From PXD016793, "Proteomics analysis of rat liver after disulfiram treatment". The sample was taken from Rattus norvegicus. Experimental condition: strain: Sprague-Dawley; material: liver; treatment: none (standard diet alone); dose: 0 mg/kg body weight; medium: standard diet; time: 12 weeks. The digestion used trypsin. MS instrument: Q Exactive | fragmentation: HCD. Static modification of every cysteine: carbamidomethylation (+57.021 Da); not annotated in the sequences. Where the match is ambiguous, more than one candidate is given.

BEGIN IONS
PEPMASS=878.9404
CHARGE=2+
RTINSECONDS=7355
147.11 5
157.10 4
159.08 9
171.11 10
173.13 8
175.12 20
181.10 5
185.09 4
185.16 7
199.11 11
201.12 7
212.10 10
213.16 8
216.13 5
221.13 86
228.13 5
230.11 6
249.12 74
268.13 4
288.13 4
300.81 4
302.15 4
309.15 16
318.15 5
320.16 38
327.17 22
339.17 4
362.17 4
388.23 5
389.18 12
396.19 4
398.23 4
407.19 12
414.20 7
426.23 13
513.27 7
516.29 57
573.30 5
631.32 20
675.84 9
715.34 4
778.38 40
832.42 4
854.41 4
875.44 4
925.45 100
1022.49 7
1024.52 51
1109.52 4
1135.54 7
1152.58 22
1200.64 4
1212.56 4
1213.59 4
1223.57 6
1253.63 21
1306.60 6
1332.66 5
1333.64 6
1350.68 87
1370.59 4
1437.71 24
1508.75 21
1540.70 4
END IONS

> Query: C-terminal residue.
Arginine, R.

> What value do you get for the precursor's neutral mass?
A neutral mass of 1755.866 Da follows from (m/z − 1.00728) × 2.

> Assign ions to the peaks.
SP-CO internal	157.10
AS internal	159.08
PT-CO internal	171.11
y1	175.12
PT-H2O internal	181.10
SP internal	185.09
PT internal	199.11
TQ-H2O internal	212.10
a2	221.13
QV internal	228.13
TQ internal	230.11
b2	249.12
b3-H2O	302.15
PTQ-H2O internal	309.15
b3	320.16
PTQ internal	327.17
y3	388.23
b4-H2O	389.18
b4	407.19
SPTQ internal	414.20
PTQV internal	426.23
y5	516.29
PTQVF internal	573.30
y6	631.32
y12^2	675.84
b7-H2O	715.34
y7	778.38
b8	832.42
y8	925.45
y9	1024.52
b10-NH3	1109.52
y10-NH3	1135.54
y10	1152.58
b11-H2O	1223.57
y11	1253.63
y12	1350.68
y13	1437.71
y14	1508.75

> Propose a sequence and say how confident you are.
TFASPTQVFFDGANVR
Assignment confidence: secure

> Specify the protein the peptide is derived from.
ATP synthase F(1) complex subunit delta, mitochondrial (Atp5f1d, P35434), residues 41 to 56 (other genes whose proteins hold it: 1).

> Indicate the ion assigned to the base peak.
You are looking at y8 at m/z 925.45, which corresponds to the last 8 residues (FFDGANVR), charge 1+.

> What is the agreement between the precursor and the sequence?
Taking 878.9363 as the calculated m/z, the error equals +4.7 ppm.